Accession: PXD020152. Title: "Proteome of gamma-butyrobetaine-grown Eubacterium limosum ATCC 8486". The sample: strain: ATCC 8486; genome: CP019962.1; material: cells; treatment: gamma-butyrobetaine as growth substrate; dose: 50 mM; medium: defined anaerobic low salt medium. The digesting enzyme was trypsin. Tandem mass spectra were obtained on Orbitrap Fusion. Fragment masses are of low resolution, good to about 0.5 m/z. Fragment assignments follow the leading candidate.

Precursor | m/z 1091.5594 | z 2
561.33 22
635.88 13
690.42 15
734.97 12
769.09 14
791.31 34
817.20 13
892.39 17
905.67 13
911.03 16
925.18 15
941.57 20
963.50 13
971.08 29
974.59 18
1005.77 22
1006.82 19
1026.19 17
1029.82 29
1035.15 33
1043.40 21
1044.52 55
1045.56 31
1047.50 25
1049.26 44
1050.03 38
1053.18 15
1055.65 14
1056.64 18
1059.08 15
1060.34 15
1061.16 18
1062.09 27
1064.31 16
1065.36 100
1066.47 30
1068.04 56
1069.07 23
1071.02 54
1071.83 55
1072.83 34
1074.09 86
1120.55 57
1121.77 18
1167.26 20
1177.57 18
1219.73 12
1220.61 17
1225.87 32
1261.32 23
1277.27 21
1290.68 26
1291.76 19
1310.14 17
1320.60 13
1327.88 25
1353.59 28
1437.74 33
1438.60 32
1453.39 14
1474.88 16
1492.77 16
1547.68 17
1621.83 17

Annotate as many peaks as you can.
  561.33 y4
  690.42 y5 +E
  791.31 y6 +T
  1120.55 y9 +DLT
  1219.73 y10 +V
  1437.74 y12 +FA
  963.50 b9
  1177.57 b11 +VD
  1492.77 b14 +LTT
  1621.83 b15 +E
  1044.52 b10-H2O
  892.39 b8 or y7
  1290.68 y11 or b12
  1045.56 b10-H2O isotope
  1438.60 y12 isotope

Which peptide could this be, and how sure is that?
SLLDSTQFAVDLTTEC[Carbamidomethyl]ILR, 0.99

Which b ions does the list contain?
b9, b11, b14 and b15.

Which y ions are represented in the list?
y4, y5, y6, y9, y10 and y12.

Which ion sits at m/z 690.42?
m/z 690.42 corresponds to y5, i.e. the last 5 residues (ECILR), charge 1+.